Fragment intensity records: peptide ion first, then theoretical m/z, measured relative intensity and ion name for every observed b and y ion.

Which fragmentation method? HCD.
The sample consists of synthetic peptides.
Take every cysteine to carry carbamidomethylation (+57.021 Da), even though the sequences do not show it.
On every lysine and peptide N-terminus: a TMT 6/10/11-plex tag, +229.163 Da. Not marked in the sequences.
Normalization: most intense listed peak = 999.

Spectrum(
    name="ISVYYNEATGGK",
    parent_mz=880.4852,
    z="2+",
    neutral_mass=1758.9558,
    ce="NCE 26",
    ions=[
    (343.25, 999, "b1"),
    (376.28, 230, "y1"),
    (430.29, 500, "b2"),
    (433.30, 160, "y2"),
    (490.32, 420, "y3"),
    (529.35, 769, "b3"),
    (591.37, 430, "y4"),
    (616.31, 20, "y9++"),
    (662.40, 529, "y5"),
    (692.42, 629, "b4"),
    (791.45, 210, "y6"),
    (855.48, 370, "b5"),
    (905.49, 460, "y7"),
    (969.52, 190, "b6"),
    (1068.55, 539, "y8"),
    (1098.57, 320, "b7"),
    (1169.60, 240, "b8"),
    (1231.62, 719, "y9"),
    (1270.65, 140, "b9"),
    (1327.67, 50, "b10"),
    (1330.68, 150, "y10"),
    (1384.69, 100, "b11"),
    (1417.72, 709, "y11")
]
)

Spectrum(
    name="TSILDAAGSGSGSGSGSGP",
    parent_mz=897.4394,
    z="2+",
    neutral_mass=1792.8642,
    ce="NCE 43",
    ions=[
    (116.07, 360, "y1"),
    (173.09, 390, "y2"),
    (260.12, 20, "y3"),
    (331.22, 180, "b1"),
    (418.25, 390, "b2"),
    (531.33, 420, "b3"),
    (644.42, 220, "b4"),
    (759.45, 999, "b5"),
    (830.48, 360, "b6"),
    (901.52, 180, "b7"),
    (958.54, 110, "b8"),
    (1045.57, 60, "b9")
]
)

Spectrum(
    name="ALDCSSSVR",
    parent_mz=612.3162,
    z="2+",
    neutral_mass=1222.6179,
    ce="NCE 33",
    ions=[
    (175.12, 629, "y1"),
    (274.19, 80, "y2"),
    (301.21, 360, "b1"),
    (361.22, 40, "y3"),
    (414.29, 150, "b2"),
    (448.25, 50, "y4"),
    (529.32, 969, "b3"),
    (535.28, 60, "y5"),
    (689.35, 140, "b4"),
    (695.31, 999, "y6"),
    (776.38, 130, "b5"),
    (810.34, 200, "y7"),
    (863.41, 180, "b6"),
    (923.43, 280, "y8"),
    (950.45, 290, "b7"),
    (1049.51, 160, "b8")
]
)